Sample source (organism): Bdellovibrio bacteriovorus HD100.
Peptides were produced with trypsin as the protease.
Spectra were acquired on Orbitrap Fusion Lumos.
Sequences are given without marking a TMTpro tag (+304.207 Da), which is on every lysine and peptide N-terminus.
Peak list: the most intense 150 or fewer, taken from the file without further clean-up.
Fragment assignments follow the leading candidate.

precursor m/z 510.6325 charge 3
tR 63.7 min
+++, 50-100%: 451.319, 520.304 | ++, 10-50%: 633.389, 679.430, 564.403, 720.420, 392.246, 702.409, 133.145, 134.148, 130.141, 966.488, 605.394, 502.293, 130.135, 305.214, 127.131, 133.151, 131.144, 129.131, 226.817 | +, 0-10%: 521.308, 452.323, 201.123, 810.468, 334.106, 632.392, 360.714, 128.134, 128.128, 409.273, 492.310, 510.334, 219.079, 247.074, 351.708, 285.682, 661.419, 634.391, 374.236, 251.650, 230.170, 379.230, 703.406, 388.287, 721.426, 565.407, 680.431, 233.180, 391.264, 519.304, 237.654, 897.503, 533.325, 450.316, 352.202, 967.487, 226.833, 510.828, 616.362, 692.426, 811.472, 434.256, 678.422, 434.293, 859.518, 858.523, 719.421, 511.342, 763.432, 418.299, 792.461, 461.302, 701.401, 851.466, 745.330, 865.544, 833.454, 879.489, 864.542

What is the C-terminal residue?
Lysine, symbol K.

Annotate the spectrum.
reporter = 127.131, reporter = 128.128, reporter = 128.134, reporter = 129.131, reporter = 130.135, reporter = 130.141, reporter = 131.144, reporter = 133.145, reporter = 133.151, reporter = 134.148, internal-LS = 201.123, internal-SM = 219.079, internal-MD = 247.074, whole tag = 305.214, internal-SMD = 334.106, b1 = 392.246, y1-17 = 434.293, y1 = 451.319, y1 13C = 452.323, a2 = 492.310, b2-18 = 502.293, b2 = 520.304, b2 13C = 521.308, y2 = 564.403, y2 13C = 565.407, a3 = 605.394, b3-17 = 616.362, b3 = 633.389, b3 13C = 634.391, y3-18 = 661.419, y3 = 679.430, y3 13C = 680.431, a4 = 692.426, b4-18 = 702.409, b4-18 13C = 703.406, b4 = 720.420, b4 13C = 721.426, y4-18 = 792.461, y4 = 810.468, y4 13C = 811.472, b5-18 = 833.454, b5 = 851.466, y5-18 = 879.489, y5 = 897.503, b6 = 966.488, b6 13C = 967.487

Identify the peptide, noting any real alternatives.
* SQLSMDLK: 99%

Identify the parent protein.
Glutathione S-transferase family protein (gst, Q6MIC7), residues 120 to 127.